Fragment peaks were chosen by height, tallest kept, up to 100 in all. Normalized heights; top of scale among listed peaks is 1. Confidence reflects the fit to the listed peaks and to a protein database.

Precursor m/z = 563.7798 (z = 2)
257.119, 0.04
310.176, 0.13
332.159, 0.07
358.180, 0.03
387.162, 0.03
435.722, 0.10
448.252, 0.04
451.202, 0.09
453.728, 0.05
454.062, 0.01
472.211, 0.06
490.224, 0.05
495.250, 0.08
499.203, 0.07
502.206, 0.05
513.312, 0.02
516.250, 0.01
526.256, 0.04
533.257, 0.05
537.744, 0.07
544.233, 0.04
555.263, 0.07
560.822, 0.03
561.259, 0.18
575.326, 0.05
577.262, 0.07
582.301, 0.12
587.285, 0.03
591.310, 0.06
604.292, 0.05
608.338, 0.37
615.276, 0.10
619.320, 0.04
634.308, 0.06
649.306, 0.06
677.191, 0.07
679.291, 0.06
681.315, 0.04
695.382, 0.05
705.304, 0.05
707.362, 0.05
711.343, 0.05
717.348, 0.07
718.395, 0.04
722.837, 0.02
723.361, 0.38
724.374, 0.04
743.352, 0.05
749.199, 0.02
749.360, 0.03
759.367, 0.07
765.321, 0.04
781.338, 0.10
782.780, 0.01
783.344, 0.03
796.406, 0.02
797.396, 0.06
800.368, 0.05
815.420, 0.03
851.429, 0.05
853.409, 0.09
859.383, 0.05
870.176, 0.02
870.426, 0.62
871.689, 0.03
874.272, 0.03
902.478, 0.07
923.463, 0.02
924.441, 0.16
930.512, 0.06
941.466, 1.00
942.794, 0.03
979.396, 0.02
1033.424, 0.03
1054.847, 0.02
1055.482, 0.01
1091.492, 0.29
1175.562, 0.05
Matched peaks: {"310.176": "y2 +YK", "495.250": "y4 +NA", "608.338": "y5 +L", "723.361": "y6 +D", "870.426": "y7 +F", "435.722": "y7++", "941.466": "y8 +A", "257.119": "b3 +GQA", "591.310": "y5-NH3", "853.409": "y7-NH3", "923.463": "y8-H2O", "924.441": "y8-NH3", "526.256": "y9-H2O++", "387.162": "b4-NH3", "615.276": "b6-NH3", "800.368": "b8-NH3", "555.263": "prec-NH3++", "490.224": "int FDLN"}
Sequence: GQAFDLNAYK
Posterior probability: 99%
Alternative assignments: none close
Mods: none
Cleavages seen: 6 of 9
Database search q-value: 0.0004

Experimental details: The sample was digested using trypsin. The spectra were recorded on timsTOF Pro.